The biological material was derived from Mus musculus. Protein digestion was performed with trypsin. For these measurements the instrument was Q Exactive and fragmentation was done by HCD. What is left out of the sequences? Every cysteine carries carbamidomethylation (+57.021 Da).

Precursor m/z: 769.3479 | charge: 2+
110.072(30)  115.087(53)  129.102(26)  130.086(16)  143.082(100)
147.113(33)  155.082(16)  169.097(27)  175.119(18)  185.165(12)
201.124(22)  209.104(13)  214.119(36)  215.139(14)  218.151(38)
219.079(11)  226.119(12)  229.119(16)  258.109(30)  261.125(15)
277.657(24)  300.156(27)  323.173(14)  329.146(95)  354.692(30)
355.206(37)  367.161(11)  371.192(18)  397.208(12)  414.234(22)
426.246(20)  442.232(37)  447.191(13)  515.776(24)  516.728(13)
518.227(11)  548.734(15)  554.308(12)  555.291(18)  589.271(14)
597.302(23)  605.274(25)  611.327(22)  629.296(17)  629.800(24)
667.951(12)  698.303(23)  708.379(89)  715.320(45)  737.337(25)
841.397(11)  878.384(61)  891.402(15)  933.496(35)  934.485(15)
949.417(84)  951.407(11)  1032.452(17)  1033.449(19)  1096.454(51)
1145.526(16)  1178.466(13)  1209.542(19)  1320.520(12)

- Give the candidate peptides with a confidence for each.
  AAADLM[+15.9949]AYCEAHAK (confident, 99%)

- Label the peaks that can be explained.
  {"110.072": "Imm-H", "115.087": "a2", "129.102": "y1-H2O", "130.086": "y1-NH3", "143.082": "b2", "147.113": "y1", "201.124": "y2-NH3", "209.104": "int(AH)", "214.119": "b3", "218.151": "y2", "219.079": "int(M[+15.9949]A)", "229.119": "int(DL)", "258.109": "int(AAD)", "261.125": "int(LM[+15.9949])", "300.156": "int(ADL)", "329.146": "b4", "355.206": "y3", "371.192": "int(AADL)", "414.234": "a5", "426.246": "y4", "442.232": "b5", "447.191": "int(ADLM[+15.9949])", "548.734": "y9++", "555.291": "y5", "589.271": "b6", "605.274": "y10++", "698.303": "y12++", "715.320": "y6", "878.384": "y7", "949.417": "y8", "1032.452": "y9-CH4SO", "1033.449": "y9-CH4SO 13C", "1096.454": "y9", "1209.542": "y10", "1320.520": "b12"}

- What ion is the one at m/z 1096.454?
  The peak at m/z 1096.454 belongs to y9, i.e. the last 9 residues (MAYCEAHAK), charge 1+.

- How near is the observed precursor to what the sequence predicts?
  The calculated m/z equals 769.3423; accordingly, the error equals +7.2 ppm.

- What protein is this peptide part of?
  Guanine nucleotide-binding protein G(I)/G(S)/G(O) subunit gamma-2 (Gng2, P63213), residues 33 to 46.